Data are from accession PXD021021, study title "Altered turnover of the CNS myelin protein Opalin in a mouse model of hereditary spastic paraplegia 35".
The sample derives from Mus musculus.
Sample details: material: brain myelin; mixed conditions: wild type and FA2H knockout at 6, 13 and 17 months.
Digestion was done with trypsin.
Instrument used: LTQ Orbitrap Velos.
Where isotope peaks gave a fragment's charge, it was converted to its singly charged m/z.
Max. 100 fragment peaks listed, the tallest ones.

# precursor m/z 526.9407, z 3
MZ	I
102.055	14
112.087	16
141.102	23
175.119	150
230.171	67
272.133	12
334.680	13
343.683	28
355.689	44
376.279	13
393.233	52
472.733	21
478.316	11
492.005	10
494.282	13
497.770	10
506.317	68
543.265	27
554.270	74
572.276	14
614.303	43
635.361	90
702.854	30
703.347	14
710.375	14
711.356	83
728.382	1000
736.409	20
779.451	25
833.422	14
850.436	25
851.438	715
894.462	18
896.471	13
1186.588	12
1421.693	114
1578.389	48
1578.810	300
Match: [TMT6plex]-YIETDPANRDR
Est. probability: 99%
Theoretical neutral mass: 1577.8001 Da
Intensity explained: 88%
Cleavages seen: 6 of 10
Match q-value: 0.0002
Order not shown by the fragments: P6-D10
Fragment annotation:
175.119	y1+ +R
728.382	y6+
472.733	y8++ +TD
1186.588	y10+ +IE
393.233	b1+ +[TMT6plex]-Y
506.317	b2+ +I
635.361	b3+ +E
736.409	b4+ +T
851.438	b5+ +D
702.854	b10++
272.133	y2-H2O+
543.265	y4-NH3+
614.303	y5-NH3+
710.375	y6-H2O+
711.356	y6-NH3+
355.689	y6-H2O++
833.422	b5-H2O+
1578.810	parent+
554.270	int(PANRD)
102.055	immonium E
112.087	immonium R-NH3
230.171	intact tag